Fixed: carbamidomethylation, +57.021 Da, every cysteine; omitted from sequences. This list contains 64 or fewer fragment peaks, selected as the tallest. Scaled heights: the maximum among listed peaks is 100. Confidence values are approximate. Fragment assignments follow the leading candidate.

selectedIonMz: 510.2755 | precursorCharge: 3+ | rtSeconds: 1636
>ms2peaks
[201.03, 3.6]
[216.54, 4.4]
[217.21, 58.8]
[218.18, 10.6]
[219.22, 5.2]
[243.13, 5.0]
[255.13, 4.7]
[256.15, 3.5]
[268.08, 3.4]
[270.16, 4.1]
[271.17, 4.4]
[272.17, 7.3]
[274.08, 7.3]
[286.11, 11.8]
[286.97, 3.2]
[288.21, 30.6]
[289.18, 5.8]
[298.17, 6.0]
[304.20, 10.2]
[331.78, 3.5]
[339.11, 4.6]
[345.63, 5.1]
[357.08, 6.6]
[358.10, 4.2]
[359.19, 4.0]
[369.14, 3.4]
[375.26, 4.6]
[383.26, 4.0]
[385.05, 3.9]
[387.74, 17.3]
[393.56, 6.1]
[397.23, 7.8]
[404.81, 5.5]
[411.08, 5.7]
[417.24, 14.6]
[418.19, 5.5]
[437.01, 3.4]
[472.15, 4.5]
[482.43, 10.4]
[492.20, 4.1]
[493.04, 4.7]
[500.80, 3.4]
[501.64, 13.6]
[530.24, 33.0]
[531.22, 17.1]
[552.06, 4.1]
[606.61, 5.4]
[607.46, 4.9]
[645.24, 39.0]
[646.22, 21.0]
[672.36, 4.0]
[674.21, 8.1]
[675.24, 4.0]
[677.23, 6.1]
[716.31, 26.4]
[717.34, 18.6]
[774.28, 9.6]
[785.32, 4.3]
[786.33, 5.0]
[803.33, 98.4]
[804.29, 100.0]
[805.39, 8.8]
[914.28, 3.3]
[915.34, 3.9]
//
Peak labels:
* 274.08 = y2 +VR
* 375.26 = y3 +T
* 674.21 = y6 +PSD
* 500.80 = y9^2+ +GAK[Butyryl]
* 272.17 = a2
* 675.24 = y6 isotope
Suggested sequence: WLQTGAK[Butyryl]PSDTVR
Probability correct: 30%
Other contenders: other (70%)
Observed mass: 1527.805 Da

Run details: Organism of origin: Bacillus subtilis subsp. subtilis NCIB 3610 = ATCC 6051 = DSM 10. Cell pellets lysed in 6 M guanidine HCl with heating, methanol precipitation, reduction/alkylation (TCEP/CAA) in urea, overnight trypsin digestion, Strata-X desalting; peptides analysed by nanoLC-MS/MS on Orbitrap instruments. Conditions of this sample: strain: NCIB 3610; material: pellicle biofilm cells; time: 28 h. The protease here was trypsin. Note that fragmentation was by HCD. The fragment scans are low resolution (about ±0.5 m/z).